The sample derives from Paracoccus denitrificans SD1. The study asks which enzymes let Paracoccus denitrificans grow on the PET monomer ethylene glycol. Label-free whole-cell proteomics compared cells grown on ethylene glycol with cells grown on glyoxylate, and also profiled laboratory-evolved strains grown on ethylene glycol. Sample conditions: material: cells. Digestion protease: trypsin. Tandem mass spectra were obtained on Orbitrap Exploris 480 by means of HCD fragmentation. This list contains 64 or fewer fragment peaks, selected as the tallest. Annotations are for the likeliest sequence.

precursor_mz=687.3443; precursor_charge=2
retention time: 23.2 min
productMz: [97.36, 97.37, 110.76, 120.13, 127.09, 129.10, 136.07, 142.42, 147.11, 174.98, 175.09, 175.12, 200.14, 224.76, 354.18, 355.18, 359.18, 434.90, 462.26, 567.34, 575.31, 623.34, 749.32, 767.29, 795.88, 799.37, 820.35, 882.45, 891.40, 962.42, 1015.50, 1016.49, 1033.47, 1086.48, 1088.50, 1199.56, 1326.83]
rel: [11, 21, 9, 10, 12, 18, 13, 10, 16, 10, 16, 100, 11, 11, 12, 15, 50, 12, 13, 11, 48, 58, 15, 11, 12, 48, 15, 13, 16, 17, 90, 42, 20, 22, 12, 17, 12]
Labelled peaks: 175.09 a2 | 175.12 y1 | 359.18 b3 | 575.31 y5 | 799.37 b7 | 1015.50 y9 | 1086.48 b10 | 1199.56 b11
Assignment: AMRPVEDESAIR
Assignment confidence: probable, 90%
Elemental formula: C56H96N18O20S
Calculated monoisotopic mass: 1372.6769 Da
Cleavages seen: 4 of 11
Species: Paracoccus denitrificans
Order not fixed by the main ion series: A1-R3, P4-D7, E8-A10